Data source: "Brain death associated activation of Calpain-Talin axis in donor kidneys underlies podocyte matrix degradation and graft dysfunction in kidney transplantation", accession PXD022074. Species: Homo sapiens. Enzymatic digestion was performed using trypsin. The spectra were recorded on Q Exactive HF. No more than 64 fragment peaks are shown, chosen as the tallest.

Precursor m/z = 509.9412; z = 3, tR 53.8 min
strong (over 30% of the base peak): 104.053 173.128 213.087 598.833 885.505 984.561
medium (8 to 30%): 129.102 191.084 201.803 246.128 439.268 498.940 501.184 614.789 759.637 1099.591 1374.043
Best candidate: MSLPDVDLDLKGPK (prob. 0.90)
Monoisotopic mass: 1526.8014 Da
Mass error: +0.2 ppm
Cleavages seen: 4 of 13
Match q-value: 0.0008
From protein: Neuroblast differentiation-associated protein AHNAK (AHNAK, Q09666)
Organism: Homo sapiens
Observed mass: 1526.802 Da
Order not fixed by the main ion series: M1-L3, D7-K14
Annotation: 984.561 is y9, 598.833 is y11++, 885.505 is y8, 104.053 is immonium M, 191.084 is a2, 1099.591 is y10, 129.102 is y1-H2O